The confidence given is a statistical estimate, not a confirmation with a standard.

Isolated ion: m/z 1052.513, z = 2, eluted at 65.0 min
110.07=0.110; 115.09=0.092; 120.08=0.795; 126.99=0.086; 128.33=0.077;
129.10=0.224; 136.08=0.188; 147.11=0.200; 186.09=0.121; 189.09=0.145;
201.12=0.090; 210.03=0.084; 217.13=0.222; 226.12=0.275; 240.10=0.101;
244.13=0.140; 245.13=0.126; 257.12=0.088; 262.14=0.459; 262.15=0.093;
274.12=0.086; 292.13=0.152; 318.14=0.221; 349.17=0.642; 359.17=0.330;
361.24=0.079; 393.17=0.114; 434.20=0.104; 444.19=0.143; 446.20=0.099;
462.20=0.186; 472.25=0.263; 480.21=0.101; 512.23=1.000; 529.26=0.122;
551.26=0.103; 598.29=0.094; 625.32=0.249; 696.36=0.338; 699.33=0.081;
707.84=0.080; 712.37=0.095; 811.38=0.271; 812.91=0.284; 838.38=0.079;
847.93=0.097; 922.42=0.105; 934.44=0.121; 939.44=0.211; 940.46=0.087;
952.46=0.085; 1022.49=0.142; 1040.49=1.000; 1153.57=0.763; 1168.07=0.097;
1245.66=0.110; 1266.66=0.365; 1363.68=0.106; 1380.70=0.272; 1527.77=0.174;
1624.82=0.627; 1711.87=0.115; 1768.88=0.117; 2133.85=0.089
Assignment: STFGSPFNLLTQDAIYSN(+0.98)K
ID confidence: secure
PTMs: deamidation on N18
Molecular formula: C95H142N22O32
Backbone bonds with an ion: 17 of 18
From protein: (rape) hypothetical protein (BnaA01g24560D, A0A078H9R3)
Protein's organism: Brassica napus
Labelled peaks: [(147.11, "y1+"), (262.14, "y2+"), (349.17, "y3+"), (512.23, "y4+"), (625.32, "y5+"), (696.36, "y6+"), (811.38, "y7+"), (939.44, "y8+"), (1040.49, "y9+"), (1153.57, "y10+"), (1266.66, "y11+"), (1380.70, "y12+"), (1527.77, "y13+"), (1624.82, "y14+"), (812.91, "y14++"), (1768.88, "y16+"), (189.09, "b2+"), (393.17, "b4+"), (480.21, "b5+"), (838.38, "b8+"), (129.10, "y1-H2O+"), (244.13, "y2-H2O+"), (922.42, "y8-NH3+"), (1022.49, "y9-H2O+"), (1363.68, "y12-NH3+"), (318.14, "b3-H2O+"), (462.20, "b5-H2O+"), (934.44, "b9-NH3+"), (217.13, "int(PF-CO)"), (245.13, "int(PF)"), (274.12, "int(FGS-H2O)"), (292.13, "int(FGS)"), (359.17, "int(PFN)"), (446.20, "int(SPFN)"), (472.25, "int(PFNL)"), (120.08, "imm F"), (136.08, "imm Y")]

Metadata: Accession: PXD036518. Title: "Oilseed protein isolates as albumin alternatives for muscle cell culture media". Recorded for this sample: organism: Brassica napus; material: rapeseed protein isolate; extract: alkaline extraction, acid precipitation, soluble at pH 7.2, ultrafiltration 3 kDa. Digestion protease: trypsin. Acquired on Orbitrap Exploris 480 with HCD.